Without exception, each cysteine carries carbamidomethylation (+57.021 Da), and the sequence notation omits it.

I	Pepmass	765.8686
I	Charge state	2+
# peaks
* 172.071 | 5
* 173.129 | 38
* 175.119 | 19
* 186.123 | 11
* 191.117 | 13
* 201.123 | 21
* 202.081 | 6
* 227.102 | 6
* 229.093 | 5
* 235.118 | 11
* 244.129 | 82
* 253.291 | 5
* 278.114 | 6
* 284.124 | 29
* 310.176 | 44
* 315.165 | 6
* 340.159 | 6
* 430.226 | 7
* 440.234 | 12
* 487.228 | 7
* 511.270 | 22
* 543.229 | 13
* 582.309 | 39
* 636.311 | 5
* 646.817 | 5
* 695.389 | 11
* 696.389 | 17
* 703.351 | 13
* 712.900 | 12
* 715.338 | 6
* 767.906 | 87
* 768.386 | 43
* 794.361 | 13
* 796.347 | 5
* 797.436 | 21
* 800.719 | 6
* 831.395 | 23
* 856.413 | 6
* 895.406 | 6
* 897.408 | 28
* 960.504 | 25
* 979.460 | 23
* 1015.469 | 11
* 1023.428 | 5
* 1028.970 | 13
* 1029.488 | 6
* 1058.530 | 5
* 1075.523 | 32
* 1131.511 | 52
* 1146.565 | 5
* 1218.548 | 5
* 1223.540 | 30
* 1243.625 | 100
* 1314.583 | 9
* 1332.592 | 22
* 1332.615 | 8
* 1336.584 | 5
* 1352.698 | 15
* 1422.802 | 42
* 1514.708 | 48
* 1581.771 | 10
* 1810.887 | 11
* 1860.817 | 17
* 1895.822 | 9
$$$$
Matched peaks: 175.119 y1; 440.234 y4; 511.270 y5; 582.309 y6; 695.389 y7
Assignment: SSNPADYTLAAGAHR, probability 0.90
Mods: none
Chemical formula: C64H99N21O23
Calculated monoisotopic mass: 1529.7223 Da
Intensity explained: 8%
Protein match: Peptidase S1 domain-containing protein (NEMVEDRAFT_v1g199428, A7RMT5)
Position in protein: 76-90
Organism: Nematostella vectensis
Precursor neutral mass: 1529.723 Da
Residues the ladder does not order: S1-T8, G12-H14

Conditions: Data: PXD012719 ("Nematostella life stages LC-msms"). The analysed material came from Nematostella vectensis. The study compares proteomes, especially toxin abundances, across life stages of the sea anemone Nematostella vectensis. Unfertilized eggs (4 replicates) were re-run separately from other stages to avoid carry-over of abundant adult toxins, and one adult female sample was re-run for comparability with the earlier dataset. enzyme=trypsin. Run on Q Exactive. Multiply charged fragments may be listed at their singly charged m/z, since the data were charge-deconvoluted.